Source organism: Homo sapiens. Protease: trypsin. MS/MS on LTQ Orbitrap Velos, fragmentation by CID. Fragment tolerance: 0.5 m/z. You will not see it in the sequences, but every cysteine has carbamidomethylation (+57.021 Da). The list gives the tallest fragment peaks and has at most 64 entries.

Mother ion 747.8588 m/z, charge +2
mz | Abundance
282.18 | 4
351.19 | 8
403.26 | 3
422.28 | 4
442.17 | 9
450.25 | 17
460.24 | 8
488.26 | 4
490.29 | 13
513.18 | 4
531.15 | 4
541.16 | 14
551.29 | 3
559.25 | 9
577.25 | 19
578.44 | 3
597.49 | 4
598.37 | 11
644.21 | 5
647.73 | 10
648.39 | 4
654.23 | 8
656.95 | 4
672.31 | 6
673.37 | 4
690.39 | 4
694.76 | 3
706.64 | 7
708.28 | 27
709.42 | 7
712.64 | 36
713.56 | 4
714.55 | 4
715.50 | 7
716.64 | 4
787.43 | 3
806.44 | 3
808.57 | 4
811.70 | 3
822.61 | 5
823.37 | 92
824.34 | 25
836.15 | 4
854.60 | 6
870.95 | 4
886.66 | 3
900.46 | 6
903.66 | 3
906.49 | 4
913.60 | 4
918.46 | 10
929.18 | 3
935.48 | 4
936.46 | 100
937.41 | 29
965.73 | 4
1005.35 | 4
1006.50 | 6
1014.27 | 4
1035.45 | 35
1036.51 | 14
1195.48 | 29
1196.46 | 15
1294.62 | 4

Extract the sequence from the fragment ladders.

The precursor has m/z 747.8588 and charge 2+, which gives a neutral mass of 1493.703 Da.

From the C-terminus, the y series, with water plus one proton (19.018) as its origin:
y(n) 403.26: +384.24 = a gap that this step does not resolve
y(n) 490.29: +87.03 = S
y(n) 577.25: +86.96 = S
y(n) 708.28: +131.03 = M
y(n) 823.37: +115.09 = D
y(n) 936.46: +113.09 = L/I
y(n) 1035.45: +98.99 = V
y(n) 1195.48: +160.03 = C(+57.02)
y(n) 1294.62: +99.14 = V
From the last y ion to the whole peptide (MH+): 200.09 = maybe A + E, or L/I + S, or T + V; order not shown

b ions read from the N-terminal end; the starting point is a proton (1.007):
b(n) 460.24: +459.23 = a gap that this step does not resolve
b(n) 559.25: +99.01 = V
b(n) 672.31: +113.06 = L/I
b(n) 787.43: +115.12 = D
b(n) 918.46: +131.03 = M
b(n) 1005.35: +86.89 = S

These singly charged ions give only part of the sequence: <200.09>VCVLDMSS<384.24>. Any L could be I.

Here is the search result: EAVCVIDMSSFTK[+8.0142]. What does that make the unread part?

200.09 Da is EA, whose residues add up to 200.080.
384.24 Da is FTK[+8.0142], whose residues add up to 384.225.
Peptide mass: 1493.699 Da (calculated).

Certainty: 99%
Fragment matches: 936.46: y8+, 823.37: y7+, 1035.45: y9+, 1195.48: y10+, 937.41: y8+ M+1, 708.28: y6+, 824.34: y7+ M+1, 577.25: y5+, 1196.46: y10+ M+1, 1036.51: y9+ M+1, 541.16: b5-H2O+, 490.29: y4+, 598.37: y10++, 918.46: b8+, 647.73: y11++, 442.17: b4-H2O+, 559.25: b5+, 460.24: b4+, 654.23: b6-H2O+, 709.42: y6+ M+1, 672.31: b6+, 900.46: b8-H2O+, 282.18: b3-H2O+, 690.39: y6-H2O+, 1294.62: y11+, 1005.35: b9+, 531.15: a5+, 403.26: y3+, 578.44: y5+ M+1, 787.43: b7+, 806.44: y7-NH3+